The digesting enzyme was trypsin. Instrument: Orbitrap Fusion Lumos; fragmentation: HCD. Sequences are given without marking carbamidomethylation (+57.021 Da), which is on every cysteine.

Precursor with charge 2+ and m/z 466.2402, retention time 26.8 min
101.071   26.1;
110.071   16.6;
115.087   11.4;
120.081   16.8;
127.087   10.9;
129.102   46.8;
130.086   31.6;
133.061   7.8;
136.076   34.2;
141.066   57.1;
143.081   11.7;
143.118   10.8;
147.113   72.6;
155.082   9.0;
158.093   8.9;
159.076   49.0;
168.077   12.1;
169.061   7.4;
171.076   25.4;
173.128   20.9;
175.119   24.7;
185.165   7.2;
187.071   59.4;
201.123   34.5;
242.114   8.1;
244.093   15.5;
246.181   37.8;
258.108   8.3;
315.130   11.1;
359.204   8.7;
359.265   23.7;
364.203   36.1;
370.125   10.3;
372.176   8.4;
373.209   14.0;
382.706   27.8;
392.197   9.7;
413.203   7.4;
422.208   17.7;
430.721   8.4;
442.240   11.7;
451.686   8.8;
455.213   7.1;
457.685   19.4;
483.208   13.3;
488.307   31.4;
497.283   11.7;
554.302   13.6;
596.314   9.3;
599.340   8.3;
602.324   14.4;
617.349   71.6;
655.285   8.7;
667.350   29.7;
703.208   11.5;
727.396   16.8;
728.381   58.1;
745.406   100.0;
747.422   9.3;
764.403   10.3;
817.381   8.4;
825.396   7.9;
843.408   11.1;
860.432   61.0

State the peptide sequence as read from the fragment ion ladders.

A precursor at m/z 466.2402 with charge 2+ means a neutral mass of 930.466 Da.

y fragments, read from the C-terminus, starting with one water and one proton (19.018):
y1 147.113: +128.095 = K
y2 246.181: +99.068 = V
y3 359.265: +113.084 = L/I
y4 488.307: +129.042 = E
y5 617.349: +129.042 = E
y6 745.406: +128.057 = Q
y7 860.432: +115.026 = D
What is left from the last y ion to MH+: 71.04 = A

Stepping through the b ions from the N-terminus, beginning from a proton (1.007):
b ion 187.071: +186.064 = perhaps W, or A + D, or E + G (order unknown)
b ion 315.130: +128.059 = Q

ADQEELVK, calculated mass 930.466 Da, is the peptide that was matched. Telling L from I takes more than these masses.

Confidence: 0.99
What each peak is: 101.071 is imm Q, 129.102 is y1-H2O, 130.086 is y1-NH3, 147.113 is y1, 159.076 is a2, 169.061 is b2-H2O, 187.071 is b2, 244.093 is int(DQ), 246.181 is y2, 258.108 is int(QE), 315.130 is b3, 359.265 is y3, 364.203 is y6-H2O^2+, 372.176 is int(EEL), 373.209 is y6^2+, 422.208 is y7-NH3^2+, 430.721 is y7^2+, 488.307 is y4, 599.340 is y5-H2O, 617.349 is y5, 727.396 is y6-H2O, 728.381 is y6-NH3, 745.406 is y6, 843.408 is y7-NH3, 860.432 is y7